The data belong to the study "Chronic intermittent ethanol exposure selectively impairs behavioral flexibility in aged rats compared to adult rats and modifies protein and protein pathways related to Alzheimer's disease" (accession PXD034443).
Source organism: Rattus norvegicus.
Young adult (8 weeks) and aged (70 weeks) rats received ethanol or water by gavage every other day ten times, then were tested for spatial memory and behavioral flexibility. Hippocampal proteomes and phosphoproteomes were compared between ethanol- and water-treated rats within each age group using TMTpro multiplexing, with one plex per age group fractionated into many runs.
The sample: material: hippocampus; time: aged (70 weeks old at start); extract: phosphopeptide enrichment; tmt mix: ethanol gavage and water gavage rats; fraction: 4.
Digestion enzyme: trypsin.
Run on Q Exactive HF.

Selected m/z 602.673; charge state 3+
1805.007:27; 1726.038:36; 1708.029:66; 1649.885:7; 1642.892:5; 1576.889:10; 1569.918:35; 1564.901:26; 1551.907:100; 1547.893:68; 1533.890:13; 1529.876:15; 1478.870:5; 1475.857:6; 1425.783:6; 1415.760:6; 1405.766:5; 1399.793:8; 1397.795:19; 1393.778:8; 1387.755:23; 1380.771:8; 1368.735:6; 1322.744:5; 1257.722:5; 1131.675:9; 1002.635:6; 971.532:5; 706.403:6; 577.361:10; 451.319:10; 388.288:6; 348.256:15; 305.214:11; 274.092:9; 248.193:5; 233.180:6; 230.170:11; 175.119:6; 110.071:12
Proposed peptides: {"(+304.21)-K(+304.21)QHEGS(+79.97)K(+304.21)": "90%"}
Mods: a TMTpro tag on the N-terminus, a TMTpro tag on K1, phosphorylation on S6 and a TMTpro tag on K7 | Formula: C57[13C]21H132N15[15N]6O24P | Bond coverage: 3 of 6 | Source protein: Serine--tRNA ligase, cytoplasmic (Sars1, Q6P799) | Residues: 486-492 | Neutral mass: 1804.997 Da | Residues whose order the peaks leave open: K1-H3, G5-S6
Peak labels: 110.071 is Imm-H | 305.214 is cleaved tag | 451.319 is y_1 | 577.361 is y_3-H3PO4 | 1131.675 is b_4 | 1002.635 is b_3 | 706.403 is y_4-H3PO4 | 971.532 is y_6-H3PO4 | 1257.722 is b_6-H3PO4